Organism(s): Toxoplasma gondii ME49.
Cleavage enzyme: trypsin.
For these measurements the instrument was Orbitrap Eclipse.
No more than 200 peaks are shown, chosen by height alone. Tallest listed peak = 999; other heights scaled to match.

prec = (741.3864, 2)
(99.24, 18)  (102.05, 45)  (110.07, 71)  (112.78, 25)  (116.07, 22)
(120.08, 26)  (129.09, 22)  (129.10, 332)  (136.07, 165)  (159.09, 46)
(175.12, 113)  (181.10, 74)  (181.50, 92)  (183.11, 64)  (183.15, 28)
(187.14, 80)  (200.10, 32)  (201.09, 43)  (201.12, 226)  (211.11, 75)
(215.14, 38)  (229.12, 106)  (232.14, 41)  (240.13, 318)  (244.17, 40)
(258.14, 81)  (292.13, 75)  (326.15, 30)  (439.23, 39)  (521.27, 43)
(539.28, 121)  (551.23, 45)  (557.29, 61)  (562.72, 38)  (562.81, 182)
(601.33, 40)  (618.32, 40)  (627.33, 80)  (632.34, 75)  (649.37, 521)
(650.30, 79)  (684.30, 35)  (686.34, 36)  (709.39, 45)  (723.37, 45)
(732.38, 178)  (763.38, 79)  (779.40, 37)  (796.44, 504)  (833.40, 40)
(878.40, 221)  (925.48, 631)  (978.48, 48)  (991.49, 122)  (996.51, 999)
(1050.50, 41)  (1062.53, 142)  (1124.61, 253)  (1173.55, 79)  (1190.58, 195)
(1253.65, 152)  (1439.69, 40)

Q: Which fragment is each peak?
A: 102.05 a1+, 120.08 immonium F, 136.07 immonium Y, 175.12 y1+, 187.14 int(LT-CO), 201.09 int(AE), 201.12 a2+, 211.11 b2-H2O+, 215.14 int(LT), 229.12 b2+, 240.13 int(EK-H2O), 258.14 int(EK), 439.23 y3+, 539.28 b5-H2O+, 557.29 b5+, 562.81 y9++, 618.32 y10-H2O++, 627.33 y10++, 632.34 y5-NH3+, 649.37 y5+, 686.34 b6+, 732.38 parent-H2O++, 779.40 y6-NH3+, 796.44 y6+, 833.40 b7+, 925.48 y7+, 996.51 y8+, 1124.61 y9+, 1253.65 y10+

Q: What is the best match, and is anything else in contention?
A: EVEKAEFPLTYR [99%]